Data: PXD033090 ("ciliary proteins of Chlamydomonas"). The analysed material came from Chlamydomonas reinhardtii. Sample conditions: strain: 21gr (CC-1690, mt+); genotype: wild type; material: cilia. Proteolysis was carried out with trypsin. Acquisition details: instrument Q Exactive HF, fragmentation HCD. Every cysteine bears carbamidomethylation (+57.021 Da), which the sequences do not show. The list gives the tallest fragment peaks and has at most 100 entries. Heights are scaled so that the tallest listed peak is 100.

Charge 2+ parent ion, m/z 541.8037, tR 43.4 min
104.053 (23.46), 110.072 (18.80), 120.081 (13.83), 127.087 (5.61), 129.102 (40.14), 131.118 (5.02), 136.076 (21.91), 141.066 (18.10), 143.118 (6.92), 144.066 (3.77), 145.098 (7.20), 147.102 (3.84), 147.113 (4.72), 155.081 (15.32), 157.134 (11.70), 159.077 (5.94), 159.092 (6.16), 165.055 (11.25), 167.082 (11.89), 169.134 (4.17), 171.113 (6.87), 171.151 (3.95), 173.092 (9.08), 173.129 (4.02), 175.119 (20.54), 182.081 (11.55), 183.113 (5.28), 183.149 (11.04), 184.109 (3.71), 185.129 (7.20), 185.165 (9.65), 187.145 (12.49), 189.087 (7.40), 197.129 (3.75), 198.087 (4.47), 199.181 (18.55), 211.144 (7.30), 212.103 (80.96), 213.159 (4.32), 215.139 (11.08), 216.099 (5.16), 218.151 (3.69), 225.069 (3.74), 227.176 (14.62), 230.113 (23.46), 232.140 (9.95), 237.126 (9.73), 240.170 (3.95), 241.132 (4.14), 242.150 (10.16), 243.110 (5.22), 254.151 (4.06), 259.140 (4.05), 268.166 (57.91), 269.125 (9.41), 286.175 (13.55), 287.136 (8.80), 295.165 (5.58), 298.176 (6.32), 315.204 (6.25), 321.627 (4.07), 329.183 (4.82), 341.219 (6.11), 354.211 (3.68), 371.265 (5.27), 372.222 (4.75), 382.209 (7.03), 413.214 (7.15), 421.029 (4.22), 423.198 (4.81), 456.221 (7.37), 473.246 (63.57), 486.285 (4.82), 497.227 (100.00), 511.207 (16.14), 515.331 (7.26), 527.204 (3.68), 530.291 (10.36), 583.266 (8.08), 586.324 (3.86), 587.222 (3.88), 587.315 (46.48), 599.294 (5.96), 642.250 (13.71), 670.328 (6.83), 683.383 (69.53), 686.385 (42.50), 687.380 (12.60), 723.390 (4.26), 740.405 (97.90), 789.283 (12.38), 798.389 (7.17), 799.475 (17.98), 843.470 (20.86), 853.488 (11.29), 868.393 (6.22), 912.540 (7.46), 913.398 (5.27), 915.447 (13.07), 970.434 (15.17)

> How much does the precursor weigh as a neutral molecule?
1081.593 Da, from (m/z − 1.00728) × 2.

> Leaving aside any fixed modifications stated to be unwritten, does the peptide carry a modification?
No, there is none to report.

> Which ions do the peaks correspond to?
m/z 141.066: b2-18
m/z 159.077: b2
m/z 175.119: y1
m/z 212.103: b3-18
m/z 230.113: b3
m/z 232.140: y2
m/z 242.150: internal-ALG
m/z 268.166: internal-LGP
m/z 286.175: internal-TAL
m/z 382.209: b5-18
m/z 456.221: y5-17
m/z 473.246: y5
m/z 586.324: y6
m/z 683.383: y7
m/z 740.405: y8
m/z 853.488: y9

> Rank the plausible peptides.
* GTALGPLPGSGR - near certain

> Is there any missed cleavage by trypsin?
The peptide contains none.